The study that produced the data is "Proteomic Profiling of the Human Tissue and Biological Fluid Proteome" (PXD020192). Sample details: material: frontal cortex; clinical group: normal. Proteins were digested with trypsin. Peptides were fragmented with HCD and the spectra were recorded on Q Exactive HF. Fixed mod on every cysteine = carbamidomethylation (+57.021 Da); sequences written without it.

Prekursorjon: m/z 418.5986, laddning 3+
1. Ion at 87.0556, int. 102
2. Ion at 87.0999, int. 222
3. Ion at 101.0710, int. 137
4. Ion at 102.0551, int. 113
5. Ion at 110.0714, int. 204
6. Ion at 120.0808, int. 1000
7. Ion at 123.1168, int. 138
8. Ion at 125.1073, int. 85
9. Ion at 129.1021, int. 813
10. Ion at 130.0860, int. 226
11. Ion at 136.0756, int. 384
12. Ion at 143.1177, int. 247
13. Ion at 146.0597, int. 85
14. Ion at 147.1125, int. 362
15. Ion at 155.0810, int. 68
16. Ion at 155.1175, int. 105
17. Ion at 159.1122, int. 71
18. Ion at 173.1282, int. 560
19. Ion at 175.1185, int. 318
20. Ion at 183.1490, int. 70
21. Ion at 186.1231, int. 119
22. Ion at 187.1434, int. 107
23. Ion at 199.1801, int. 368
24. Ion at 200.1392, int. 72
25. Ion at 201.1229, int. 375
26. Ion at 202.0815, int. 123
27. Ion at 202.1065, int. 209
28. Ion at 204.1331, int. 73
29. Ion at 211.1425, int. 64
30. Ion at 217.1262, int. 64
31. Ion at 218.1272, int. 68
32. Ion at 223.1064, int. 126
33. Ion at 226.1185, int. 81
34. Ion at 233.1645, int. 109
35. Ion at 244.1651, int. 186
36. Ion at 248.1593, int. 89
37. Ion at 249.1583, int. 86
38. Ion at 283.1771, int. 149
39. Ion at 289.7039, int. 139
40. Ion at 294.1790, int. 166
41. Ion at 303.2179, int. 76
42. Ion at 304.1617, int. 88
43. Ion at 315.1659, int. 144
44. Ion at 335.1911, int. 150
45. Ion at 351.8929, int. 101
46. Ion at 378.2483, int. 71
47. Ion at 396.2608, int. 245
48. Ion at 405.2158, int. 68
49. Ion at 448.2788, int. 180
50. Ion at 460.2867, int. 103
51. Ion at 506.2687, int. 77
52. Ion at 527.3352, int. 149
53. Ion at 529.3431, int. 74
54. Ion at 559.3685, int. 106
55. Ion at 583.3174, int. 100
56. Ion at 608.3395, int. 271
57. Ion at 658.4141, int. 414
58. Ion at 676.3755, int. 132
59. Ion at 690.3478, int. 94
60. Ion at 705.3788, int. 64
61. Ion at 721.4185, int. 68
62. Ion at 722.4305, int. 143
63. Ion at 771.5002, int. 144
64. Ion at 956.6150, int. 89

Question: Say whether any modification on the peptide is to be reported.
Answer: None.

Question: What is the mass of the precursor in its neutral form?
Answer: A neutral mass of 1252.774 Da follows from (m/z − 1.00728) × 3.

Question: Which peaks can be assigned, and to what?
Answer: 129.1021 = y1-H2O+, 130.0860 = y1-NH3+, 147.1125 = y1+, 173.1282 = a2+, 201.1229 = b2+, 248.1593 = y2+, 283.1771 = internal PGK, 335.1911 = y3+, 351.8929 = y10+++, 396.2608 = internal PGKL, 448.2788 = y4+, 527.3352 = y10++, 658.4141 = y6+, 771.5002 = y7+, 956.6150 = y9+

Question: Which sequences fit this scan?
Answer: LSPGKLPILSTK - high, 99%